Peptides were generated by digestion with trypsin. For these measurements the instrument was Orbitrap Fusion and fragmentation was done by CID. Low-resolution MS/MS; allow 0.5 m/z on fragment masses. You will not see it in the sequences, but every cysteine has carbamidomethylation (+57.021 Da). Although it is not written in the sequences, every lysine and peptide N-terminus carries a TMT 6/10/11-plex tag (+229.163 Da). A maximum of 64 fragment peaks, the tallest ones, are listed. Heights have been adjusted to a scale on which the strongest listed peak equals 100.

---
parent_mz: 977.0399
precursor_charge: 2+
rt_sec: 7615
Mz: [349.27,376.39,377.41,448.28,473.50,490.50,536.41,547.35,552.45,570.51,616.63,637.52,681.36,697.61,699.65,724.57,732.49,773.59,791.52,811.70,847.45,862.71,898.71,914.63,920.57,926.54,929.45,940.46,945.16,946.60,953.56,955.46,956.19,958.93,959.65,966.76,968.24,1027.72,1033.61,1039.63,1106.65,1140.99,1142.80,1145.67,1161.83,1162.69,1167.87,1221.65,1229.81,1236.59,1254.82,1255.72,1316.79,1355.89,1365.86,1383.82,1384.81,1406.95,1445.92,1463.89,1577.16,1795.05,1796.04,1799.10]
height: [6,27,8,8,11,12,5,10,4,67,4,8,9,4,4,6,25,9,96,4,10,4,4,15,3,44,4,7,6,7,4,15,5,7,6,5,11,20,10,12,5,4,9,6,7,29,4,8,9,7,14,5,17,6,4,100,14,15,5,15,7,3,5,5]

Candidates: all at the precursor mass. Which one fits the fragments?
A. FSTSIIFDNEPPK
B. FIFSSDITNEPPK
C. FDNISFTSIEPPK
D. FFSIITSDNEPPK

FIFSSDITNEPPK, labeled B.

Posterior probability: 99%
Fragment ions:
376.39 y(1)
473.50 y(2)
570.51 y(3)
699.65 y(4)
914.63 y(6)
1027.72 y(7)
1142.80 y(8)
1229.81 y(9)
1316.79 y(10)
1463.89 y(11)
732.49 y(11) 2+
490.50 b(2)
637.52 b(3)
724.57 b(4)
811.70 b(5)
926.54 b(6)
1039.63 b(7)
1254.82 b(9)
1383.82 b(10)
552.45 y(3)-H2O
1445.92 y(11)-H2O
1365.86 b(10)-H2O
349.27 a(1)
1355.89 a(10)
968.24 precursor-H2O 2+
1255.72 b(9) iso1
1384.81 b(10) iso1